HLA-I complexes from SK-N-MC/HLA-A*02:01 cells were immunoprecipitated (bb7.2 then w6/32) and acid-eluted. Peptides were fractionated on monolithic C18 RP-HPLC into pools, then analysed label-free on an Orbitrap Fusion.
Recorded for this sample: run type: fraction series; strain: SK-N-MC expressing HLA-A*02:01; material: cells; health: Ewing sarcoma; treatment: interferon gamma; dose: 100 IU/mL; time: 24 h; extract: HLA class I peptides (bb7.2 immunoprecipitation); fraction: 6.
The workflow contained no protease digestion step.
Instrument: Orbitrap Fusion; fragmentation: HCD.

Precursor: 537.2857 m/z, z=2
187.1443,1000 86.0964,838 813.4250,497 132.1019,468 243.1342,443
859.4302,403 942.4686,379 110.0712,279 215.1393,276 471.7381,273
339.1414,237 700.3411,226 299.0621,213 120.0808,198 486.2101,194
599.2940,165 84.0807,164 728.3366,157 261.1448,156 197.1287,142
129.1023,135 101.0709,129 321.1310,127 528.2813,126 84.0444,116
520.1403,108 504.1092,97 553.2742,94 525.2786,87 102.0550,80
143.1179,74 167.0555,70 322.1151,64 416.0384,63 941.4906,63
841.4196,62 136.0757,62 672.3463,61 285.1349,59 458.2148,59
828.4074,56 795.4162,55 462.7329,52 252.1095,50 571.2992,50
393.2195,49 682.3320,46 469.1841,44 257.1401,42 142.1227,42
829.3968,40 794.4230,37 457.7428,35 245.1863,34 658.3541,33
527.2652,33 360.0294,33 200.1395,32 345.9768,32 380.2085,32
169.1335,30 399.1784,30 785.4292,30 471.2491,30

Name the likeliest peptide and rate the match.
TLSNHFIEL (0.99)

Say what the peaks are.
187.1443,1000 [a2] 86.0964,838 [Imm-L/I] 813.4250,497 [b7] 132.1019,468 [y1] 243.1342,443 [y2-H2O]
859.4302,403 [y7] 942.4686,379 [b8] 110.0712,279 [Imm-H] 215.1393,276 [b2] 471.7381,273 [b8++]
339.1414,237 [int. SNH] 700.3411,226 [b6] 299.0621,213 [none] 120.0808,198 [Imm-F] 486.2101,194 [int. SNHF]
599.2940,165 [none] 84.0807,164 [none] 728.3366,157 [none] 261.1448,156 [y2] 197.1287,142 [b2-H2O]
129.1023,135 [none] 101.0709,129 [none] 321.1310,127 [int. SNH-H2O] 528.2813,126 [p-H2O++] 84.0444,116 [Imm-E-H2O]
520.1403,108 [none] 504.1092,97 [none] 553.2742,94 [b5] 525.2786,87 [a5] 102.0550,80 [Imm-E]
143.1179,74 [none] 167.0555,70 [none] 322.1151,64 [none] 416.0384,63 [none] 941.4906,63 [none]
841.4196,62 [y7-H2O] 136.0757,62 [none] 672.3463,61 [a6] 285.1349,59 [int. HF] 458.2148,59 [none]
828.4074,56 [none] 795.4162,55 [b7-H2O] 462.7329,52 [b8-H2O++] 252.1095,50 [int. NH] 571.2992,50 [none]
393.2195,49 [none] 682.3320,46 [b6-H2O] 469.1841,44 [none] 257.1401,42 [int. HF-CO] 142.1227,42 [none]
829.3968,40 [none] 794.4230,37 [none] 457.7428,35 [none] 245.1863,34 [none] 658.3541,33 [y5]
527.2652,33 [int. HFIE] 360.0294,33 [none] 200.1395,32 [none] 345.9768,32 [none] 380.2085,32 [none]
169.1335,30 [none] 399.1784,30 [int. NHF] 785.4292,30 [a7] 471.2491,30 [none]

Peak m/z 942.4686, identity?
Ion b8 is the peak at m/z 942.4686: the first 8 residues (TLSNHFIE), charge 1+.

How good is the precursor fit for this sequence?
Theory gives m/z 537.2849; the error is then +1.4 ppm.